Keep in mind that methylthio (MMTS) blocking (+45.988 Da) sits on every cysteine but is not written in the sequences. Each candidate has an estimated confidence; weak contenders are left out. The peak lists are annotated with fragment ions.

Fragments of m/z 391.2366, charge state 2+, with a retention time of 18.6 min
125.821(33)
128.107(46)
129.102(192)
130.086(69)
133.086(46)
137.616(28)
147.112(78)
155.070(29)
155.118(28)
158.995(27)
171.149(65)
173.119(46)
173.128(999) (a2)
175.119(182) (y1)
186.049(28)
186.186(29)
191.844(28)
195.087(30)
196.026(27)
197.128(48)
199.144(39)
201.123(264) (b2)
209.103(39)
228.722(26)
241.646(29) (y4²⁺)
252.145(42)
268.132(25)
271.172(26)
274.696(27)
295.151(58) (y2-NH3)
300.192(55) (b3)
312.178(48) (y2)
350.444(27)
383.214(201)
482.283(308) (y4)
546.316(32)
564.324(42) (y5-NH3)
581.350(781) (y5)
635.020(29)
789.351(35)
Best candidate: ISVAVHR
How sure: 0.70
Alternatives: none of these, probability 0.30

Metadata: The analysed material came from Marchantia polymorpha. Proteins were digested with trypsin. These are HCD spectra acquired on Orbitrap Exploris 480.